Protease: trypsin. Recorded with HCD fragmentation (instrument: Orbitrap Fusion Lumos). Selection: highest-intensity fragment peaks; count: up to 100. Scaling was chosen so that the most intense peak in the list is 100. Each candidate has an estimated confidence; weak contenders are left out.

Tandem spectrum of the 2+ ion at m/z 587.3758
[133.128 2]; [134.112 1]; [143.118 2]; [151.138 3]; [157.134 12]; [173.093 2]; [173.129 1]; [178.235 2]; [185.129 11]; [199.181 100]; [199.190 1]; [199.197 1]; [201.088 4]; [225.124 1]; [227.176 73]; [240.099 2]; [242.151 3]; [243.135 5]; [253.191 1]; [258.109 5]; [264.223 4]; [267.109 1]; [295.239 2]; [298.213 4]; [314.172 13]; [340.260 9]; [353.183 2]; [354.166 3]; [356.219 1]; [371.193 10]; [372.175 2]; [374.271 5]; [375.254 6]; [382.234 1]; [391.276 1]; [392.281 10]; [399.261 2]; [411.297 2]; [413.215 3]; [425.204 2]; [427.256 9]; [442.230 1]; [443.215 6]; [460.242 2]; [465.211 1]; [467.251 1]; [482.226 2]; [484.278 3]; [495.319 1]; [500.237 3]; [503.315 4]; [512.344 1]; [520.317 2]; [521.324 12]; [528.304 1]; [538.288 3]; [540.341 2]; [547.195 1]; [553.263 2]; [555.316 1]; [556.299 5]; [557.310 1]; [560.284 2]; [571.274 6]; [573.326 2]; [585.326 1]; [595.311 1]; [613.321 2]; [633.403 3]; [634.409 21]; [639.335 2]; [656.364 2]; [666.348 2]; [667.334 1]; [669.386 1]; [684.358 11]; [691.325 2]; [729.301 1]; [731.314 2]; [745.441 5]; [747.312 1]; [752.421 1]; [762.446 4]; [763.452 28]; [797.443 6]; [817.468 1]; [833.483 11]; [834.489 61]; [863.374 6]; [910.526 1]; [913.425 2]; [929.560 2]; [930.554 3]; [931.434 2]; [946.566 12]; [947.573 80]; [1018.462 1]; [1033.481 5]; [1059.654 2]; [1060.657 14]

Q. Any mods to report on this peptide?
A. Yes, a SILAC label on K10.

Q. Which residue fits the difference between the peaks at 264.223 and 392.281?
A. A difference of 128.058 is observed; it matches glutamine (Q), residue mass 128.059.

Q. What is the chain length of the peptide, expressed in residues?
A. 10 residues.

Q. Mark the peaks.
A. 151.138 (y1) | 264.223 (y2) | 392.281 (y3) | 521.324 (y4) | 634.409 (y5) | 763.452 (y6) | 382.234 (y6(2+)) | 834.489 (y7) | 947.573 (y8) | 1060.657 (y9) | 227.176 (b2) | 340.260 (b3) | 411.297 (b4) | 540.341 (b5) | 910.526 (b8) | 133.128 (y1-18) | 134.112 (y1-17) | 374.271 (y3-18) | 375.254 (y3-17) | 503.315 (y4-18) | 745.441 (y6-18) | 817.468 (y7-17) | 929.560 (y8-18) | 930.554 (y8-17) | 199.181 (a2) | 512.344 (a5) | 157.134 (int. LA-28) | 173.093 (int. AE-28) | 185.129 (int. LA) | 201.088 (int. AE) | 225.124 (int. EL-18) | 240.099 (int. EQ-18) | 242.151 (int. QL) | 243.135 (int. EL) | 258.109 (int. EQ) | 298.213 (int. LLA) | 314.172 (int. LAE) | 353.183 (int. LEQ-18) | 354.166 (int. ELE-18) | 371.193 (int. LEQ) | 372.175 (int. ELE) | 427.256 (int. LLAE) | 443.215 (int. AELE) | 484.278 (int. LEQL) | 500.237 (int. ELEQ)

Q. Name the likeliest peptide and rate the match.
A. ILLAELEQLK[Label:2H(4)]
Assignment confidence: 99%
Next best: none in contention

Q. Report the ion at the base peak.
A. The peak at m/z 199.181 is a2: the first 2 residues (IL), charge 1+, minus CO.

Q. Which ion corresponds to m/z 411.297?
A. The ion observed at m/z 411.297 is b4. It represents the first 4 residues (ILLA), charge 1+.

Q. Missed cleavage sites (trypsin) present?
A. No missed sites.

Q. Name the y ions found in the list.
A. y1, y2, y3, y4, y5, y6, y7, y8 and y9.